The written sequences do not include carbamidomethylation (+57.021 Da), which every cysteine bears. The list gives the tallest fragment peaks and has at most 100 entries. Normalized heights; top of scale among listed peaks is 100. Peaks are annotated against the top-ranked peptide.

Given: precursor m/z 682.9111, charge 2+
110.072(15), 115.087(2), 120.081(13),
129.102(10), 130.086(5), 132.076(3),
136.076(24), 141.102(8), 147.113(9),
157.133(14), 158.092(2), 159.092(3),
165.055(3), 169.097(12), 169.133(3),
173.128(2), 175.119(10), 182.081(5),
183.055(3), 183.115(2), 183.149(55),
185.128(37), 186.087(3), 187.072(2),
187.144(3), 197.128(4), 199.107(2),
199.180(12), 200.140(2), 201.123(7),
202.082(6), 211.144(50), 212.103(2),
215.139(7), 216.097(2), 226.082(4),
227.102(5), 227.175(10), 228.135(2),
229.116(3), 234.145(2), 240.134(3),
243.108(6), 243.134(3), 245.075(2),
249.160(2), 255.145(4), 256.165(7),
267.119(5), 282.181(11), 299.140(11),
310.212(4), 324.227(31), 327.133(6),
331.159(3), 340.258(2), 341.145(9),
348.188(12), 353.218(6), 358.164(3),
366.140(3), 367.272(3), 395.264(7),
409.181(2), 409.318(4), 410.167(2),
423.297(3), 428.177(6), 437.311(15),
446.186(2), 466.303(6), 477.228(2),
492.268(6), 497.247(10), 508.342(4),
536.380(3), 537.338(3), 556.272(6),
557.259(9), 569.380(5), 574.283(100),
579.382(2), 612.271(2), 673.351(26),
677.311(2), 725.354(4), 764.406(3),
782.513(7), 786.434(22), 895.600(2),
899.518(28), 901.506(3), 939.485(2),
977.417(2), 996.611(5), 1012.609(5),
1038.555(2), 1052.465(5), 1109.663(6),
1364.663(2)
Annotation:
147.113	y_1 +K
234.145	y_2 +S
348.188	y_3 +N
477.228	y_4 +E
574.283	y_5 +P
673.351	y_6 +V
786.434	y_7 +I
899.518	y_8 +I
1012.609	y_9 +I
1109.663	y_10 +P
185.128	b_2 +LA
256.165	b_3 +A
353.218	b_4 +P
466.303	b_5 +I
579.382	b_6 +I
129.102	y_1-H2O
130.086	y_1-NH3
331.159	y_3-NH3
556.272	y_5-H2O
557.259	y_5-NH3
157.133	a_2
240.134	internal-AAP
282.181	internal-API
310.212	internal-IVP
324.227	internal-PII
340.258	internal-III
341.145	internal-PEN
395.264	internal-APII
423.297	internal-IIVP
428.177	internal-PENS
437.311	internal-PIII
536.380	internal-PIIIV
Plausible peptides:
  LAAPIIIVPENSK - 99%
Molecular formula: C63H109N15O18
Calculated monoisotopic mass: 1363.8075 Da
Precursor mass error: +0.1 ppm
Intensity explained: 50%
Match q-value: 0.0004
Precursor neutral mass: 1363.808 Da

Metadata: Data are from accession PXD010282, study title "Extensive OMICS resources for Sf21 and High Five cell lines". The study's record names Spodoptera frugiperda and Trichoplusia ni. Recorded for this sample: strain: Sf21; material: cells; extract: tryptic peptides, high pH reversed-phase prefractionated; method: MaxQuant Andromeda peak list, HCD FTMS. Protease: trypsin. Fragment peaks have been charge-reduced to 1+ wherever their charge could be determined.